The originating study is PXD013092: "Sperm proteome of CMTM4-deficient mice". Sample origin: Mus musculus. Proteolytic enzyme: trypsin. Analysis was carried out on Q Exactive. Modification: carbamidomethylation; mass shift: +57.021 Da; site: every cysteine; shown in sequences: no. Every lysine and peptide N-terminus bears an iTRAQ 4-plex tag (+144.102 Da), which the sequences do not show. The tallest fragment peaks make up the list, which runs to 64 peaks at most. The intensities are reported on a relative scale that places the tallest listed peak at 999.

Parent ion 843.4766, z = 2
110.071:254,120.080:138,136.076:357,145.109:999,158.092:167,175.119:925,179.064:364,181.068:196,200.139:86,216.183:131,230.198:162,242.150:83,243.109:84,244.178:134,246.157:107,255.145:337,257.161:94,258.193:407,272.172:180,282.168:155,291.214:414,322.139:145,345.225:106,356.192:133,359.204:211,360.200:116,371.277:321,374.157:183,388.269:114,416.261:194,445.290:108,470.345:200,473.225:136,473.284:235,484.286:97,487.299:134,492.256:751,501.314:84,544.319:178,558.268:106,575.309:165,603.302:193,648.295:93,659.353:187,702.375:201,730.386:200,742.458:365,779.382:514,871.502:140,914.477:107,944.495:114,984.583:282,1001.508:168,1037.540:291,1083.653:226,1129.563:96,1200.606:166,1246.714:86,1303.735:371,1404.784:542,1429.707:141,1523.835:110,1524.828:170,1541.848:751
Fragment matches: 175.119 [y1], 501.314 [y4], 742.458 [y6], 871.502 [y7], 984.583 [y8], 1083.653 [y9], 1246.714 [y10], 1303.735 [y11], 1404.784 [y12], 282.168 [b1], 603.302 [b4], 702.375 [b5], 944.495 [b7], 158.092 [y1-NH3], 257.161 [y2-NH3], 484.286 [y4-NH3], 575.309 [a4], 322.139 [int TGY], 356.192 [int LQN], 110.071 [H immonium], 136.076 [Y immonium], 145.109 [tag ion]
Leading candidate: HTGYVIELQNIVR, 99%
Mods: only the fixed ones | Molecular formula: C73[13C]3H124N21[15N]O21 | Explained intensity: 41% | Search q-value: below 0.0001 | Organism: Mus musculus | Observed mass: 1684.939 Da | Order not fixed by the main ion series: L8-Q9, N10-V12